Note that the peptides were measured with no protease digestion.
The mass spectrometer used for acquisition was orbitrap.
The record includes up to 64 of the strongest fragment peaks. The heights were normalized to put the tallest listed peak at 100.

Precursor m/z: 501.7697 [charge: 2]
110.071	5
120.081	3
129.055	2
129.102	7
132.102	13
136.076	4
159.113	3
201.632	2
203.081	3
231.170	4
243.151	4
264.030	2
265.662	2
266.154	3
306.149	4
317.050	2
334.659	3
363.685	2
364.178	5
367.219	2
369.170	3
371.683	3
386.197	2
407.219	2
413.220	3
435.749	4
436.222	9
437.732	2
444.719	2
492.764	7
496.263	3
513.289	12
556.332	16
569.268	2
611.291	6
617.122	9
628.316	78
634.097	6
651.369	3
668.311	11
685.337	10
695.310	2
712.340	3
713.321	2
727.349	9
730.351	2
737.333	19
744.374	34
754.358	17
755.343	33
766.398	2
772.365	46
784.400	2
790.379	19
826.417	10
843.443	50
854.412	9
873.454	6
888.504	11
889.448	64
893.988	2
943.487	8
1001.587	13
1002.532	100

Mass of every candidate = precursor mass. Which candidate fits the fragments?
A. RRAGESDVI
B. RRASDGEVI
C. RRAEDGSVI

Answer C: RRAEDGSVI. Series b and y, matched ions: 4 for A, 4 for B and 7 for C.

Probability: 99%
Peak annotations: 132.102: y1, 231.170: y2, 306.149: b5-NH3++, 334.659: b6-NH3++, 367.219: b3-NH3, 436.222: b8++, 492.764: parent-H2O++, 496.263: b4-NH3, 513.289: b4, 611.291: b5-NH3, 628.316: b5, 668.311: b6-NH3, 685.337: b6, 744.374: a7, 754.358: b7-H2O, 755.343: b7-NH3, 772.365: b7, 854.412: b8-NH3, 1002.532: parent